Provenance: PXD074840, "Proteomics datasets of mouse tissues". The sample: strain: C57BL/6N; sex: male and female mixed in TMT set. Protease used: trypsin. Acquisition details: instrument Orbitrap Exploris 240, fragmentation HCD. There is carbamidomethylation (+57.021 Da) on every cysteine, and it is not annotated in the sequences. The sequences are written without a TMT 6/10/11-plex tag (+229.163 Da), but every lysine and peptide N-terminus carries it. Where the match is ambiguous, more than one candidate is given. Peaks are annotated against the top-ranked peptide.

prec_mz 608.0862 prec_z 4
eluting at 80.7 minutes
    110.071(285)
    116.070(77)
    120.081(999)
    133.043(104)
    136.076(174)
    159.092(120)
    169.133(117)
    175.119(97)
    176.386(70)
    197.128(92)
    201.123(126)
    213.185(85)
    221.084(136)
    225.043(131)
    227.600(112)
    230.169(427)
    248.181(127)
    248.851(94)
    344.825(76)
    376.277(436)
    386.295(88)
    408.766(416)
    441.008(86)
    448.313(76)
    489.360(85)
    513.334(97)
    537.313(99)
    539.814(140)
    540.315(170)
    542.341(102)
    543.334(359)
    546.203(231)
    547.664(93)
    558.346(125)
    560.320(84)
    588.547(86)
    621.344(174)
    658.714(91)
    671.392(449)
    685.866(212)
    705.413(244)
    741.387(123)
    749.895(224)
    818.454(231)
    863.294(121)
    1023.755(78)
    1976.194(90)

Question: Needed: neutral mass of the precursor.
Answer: The value is 2428.316 Da, the product of (m/z − 1.00728) and 4.

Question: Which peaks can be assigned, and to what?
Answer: 175.12 = y1 +R, 408.77 = y5 2+, 539.81 = y7 2+ +FD, 621.34 = y8 2+ +Y, 685.87 = y9 2+ +E, 749.90 = y10 2+ +Q, 543.33 = b3 +ALE, 671.39 = b4 +Q, 818.45 = b5 +F, 741.39 = y10-NH3 2+, 386.30 = a2, 120.08 = imm(F), 136.08 = imm(Y), 230.17 = whole tag, 540.32 = y7 2+ iso1

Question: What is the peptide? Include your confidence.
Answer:
1) ALEQFLQEYFDGNLKR [99%]

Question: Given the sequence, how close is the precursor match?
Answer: Theory gives m/z 608.0862; the error is then 0.0 ppm.